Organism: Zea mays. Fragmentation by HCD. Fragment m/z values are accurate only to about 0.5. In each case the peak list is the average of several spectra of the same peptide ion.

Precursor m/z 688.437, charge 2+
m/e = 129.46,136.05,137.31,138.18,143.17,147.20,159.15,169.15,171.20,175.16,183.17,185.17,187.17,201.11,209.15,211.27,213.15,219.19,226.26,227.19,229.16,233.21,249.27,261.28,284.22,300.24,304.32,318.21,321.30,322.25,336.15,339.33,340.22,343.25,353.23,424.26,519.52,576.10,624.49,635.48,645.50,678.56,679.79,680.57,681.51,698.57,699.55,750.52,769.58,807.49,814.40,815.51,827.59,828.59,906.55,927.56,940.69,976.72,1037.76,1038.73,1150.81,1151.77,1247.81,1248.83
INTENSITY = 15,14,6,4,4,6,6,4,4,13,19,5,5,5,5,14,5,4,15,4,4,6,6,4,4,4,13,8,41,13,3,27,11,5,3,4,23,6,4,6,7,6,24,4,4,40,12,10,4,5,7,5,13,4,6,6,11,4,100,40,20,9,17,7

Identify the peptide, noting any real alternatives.
KPLPLEPSLLLR (almost certain, 99%)

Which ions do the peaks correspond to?
175.16 → y1
209.15 → b2-NH3
226.26 → b2
321.30 → b3-H2O
339.33 → b3
519.52 → y9++
576.10 → y10++
624.49 → y11++
678.56 → b6
679.79 → parent-H2O++
681.51 → y6-NH3
698.57 → y6
699.55 → y6 iso1
827.59 → y7
828.59 → y7 iso1
940.69 → y8
1037.76 → y9
1038.73 → y9 iso1
1150.81 → y10
1151.77 → y10 iso1
1247.81 → y11
1248.83 → y11 iso1

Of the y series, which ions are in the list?
y1, y6, y7, y8, y9, y10 and y11.

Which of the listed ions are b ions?
b2, b3 and b6.

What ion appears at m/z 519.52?
Assignment for m/z 519.52: y9++, i.e. the last 9 residues (PLEPSLLLR), charge 2+.